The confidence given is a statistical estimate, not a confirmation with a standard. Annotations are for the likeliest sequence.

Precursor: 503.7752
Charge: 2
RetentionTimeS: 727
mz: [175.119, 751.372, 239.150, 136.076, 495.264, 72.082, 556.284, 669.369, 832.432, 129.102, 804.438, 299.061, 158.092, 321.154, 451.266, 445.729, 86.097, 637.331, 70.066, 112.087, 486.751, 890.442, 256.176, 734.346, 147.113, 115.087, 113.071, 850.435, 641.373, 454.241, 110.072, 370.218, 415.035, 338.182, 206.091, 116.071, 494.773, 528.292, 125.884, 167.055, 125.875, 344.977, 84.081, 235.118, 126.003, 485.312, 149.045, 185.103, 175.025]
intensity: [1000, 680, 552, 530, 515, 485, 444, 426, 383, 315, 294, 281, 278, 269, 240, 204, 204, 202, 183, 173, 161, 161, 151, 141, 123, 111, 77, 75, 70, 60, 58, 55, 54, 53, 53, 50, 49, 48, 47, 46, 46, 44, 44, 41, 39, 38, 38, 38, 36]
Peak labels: y1 = 175.119, y2 = 338.182, y3 = 451.266, y5 = 637.331, y6 = 751.372, y7^2+ = 454.241, b2 = 256.176, b3 = 370.218, b5 = 556.284, b6 = 669.369, b7 = 832.432, y1-NH3 = 158.092, y2-NH3 = 321.154, y6-NH3 = 734.346, y7-NH3 = 890.442, y7-NH3^2+ = 445.729, b2-NH3 = 239.150, a5 = 528.292, a6 = 641.373, a7 = 804.438, parent-H2O^2+ = 494.773, parent-NH3^2+ = 495.264, V immonium = 72.082, L/I immonium = 86.097, R-NH3 immonium = 112.087, Y immonium = 136.076
Peptide: VRNGELYR, 0.99
Monoisotopic mass: 1005.5356 Da | Explained intensity: 79% | Neutral mass: 1005.536 Da

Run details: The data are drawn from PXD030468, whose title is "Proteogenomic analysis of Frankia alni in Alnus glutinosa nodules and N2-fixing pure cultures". Proteogenomic comparison of the nitrogen-fixing actinobacterium Frankia alni in symbiosis (Alnus glutinosa root nodules, 21 days after inoculation) with nitrogen-replete pure cultures grown on propionate and ammonium. Proteins were quantified by spectral counting to find those more or less abundant in nodules. Enzyme: trypsin. The instrument was Q Exactive HF.